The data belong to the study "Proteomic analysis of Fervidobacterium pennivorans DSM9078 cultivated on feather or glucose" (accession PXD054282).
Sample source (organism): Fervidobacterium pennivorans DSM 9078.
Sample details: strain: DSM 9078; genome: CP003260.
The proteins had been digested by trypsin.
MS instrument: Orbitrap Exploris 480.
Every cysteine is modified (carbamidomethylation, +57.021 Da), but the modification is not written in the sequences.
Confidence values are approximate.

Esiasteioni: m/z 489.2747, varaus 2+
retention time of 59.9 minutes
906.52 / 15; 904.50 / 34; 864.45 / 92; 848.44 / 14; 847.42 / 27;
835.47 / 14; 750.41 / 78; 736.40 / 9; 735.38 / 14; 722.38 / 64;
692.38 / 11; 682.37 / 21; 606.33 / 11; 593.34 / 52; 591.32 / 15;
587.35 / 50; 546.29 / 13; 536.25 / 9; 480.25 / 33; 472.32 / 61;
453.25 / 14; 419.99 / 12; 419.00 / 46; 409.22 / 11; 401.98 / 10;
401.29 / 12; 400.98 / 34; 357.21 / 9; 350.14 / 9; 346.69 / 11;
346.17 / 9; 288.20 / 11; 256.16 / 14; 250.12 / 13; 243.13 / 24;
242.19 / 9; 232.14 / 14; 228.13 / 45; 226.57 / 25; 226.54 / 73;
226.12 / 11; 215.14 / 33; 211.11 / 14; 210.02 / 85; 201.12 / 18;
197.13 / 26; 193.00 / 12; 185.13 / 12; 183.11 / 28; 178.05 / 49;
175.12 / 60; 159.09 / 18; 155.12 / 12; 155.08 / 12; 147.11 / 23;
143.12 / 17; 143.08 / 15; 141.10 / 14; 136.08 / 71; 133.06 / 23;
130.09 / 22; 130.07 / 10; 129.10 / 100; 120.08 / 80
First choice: AAIEIAFSR (almost certain)
Chemical formula: C44H72N12O13 | Calculated mass: 976.5342 Da | Precursor mass error: +0.7 ppm | Protein: Protein translocase subunit SecD (secD, H9UE72) | Protein positions: 397-405 | Neutral mass: 976.535 Da
Peak labels:
175.12	y(1)+
409.22	y(3)+
480.25	y(4)+
593.34	y(5)+
722.38	y(6)+
835.47	y(7)+
906.52	y(8)+
143.08	b(2)+
256.16	b(3)+
120.08	imm F